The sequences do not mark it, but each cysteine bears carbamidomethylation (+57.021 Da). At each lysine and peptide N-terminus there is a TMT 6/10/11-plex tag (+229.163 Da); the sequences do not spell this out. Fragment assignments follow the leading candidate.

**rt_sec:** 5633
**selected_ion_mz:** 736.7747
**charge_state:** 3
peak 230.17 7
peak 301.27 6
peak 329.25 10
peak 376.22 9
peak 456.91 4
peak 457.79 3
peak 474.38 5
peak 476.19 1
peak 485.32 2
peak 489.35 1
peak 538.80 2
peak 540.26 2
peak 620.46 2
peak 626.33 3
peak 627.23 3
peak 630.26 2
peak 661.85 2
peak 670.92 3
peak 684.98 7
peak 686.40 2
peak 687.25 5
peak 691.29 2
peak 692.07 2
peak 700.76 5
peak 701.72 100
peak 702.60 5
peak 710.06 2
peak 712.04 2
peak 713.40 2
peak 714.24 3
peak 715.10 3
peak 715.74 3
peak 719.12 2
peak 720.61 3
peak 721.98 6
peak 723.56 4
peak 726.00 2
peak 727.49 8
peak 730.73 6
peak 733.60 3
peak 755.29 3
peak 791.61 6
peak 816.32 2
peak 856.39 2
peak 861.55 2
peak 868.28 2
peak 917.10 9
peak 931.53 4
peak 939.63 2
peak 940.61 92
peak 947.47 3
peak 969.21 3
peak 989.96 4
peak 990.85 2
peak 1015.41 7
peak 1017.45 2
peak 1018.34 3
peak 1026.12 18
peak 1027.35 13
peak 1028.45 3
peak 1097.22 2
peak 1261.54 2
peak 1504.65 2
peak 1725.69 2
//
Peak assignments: y12²⁺ 940.61, b1 329.25, b12²⁺ 917.10, y1 376.22, y8²⁺ 727.49, a1 301.27, y4²⁺ 474.38, y12-H2O²⁺ 931.53, y7²⁺ 670.92, b4 626.33, y2 733.60, b5 755.29, y10²⁺ 856.39, b9 1261.54, y6²⁺ 620.46
Rank 1: VPAEEITYETLKK (firm)
Elemental formula: C93[13C]12H173N18[15N]3O29; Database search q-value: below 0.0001; From protein: Protein EFR3 homolog B (Efr3b, Q6ZQ18); Residues the ladder does not order: P2-A3, Y8-E9, T10-L11

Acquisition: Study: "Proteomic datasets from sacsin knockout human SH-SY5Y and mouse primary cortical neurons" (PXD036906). The analysed material came from Mus musculus. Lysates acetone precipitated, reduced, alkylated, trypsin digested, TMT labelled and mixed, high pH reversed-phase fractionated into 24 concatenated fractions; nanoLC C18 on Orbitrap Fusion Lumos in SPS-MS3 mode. Proteins were proteolysed with trypsin. How were the ions fragmented? By CID. Fragment tolerance: 0.5 m/z.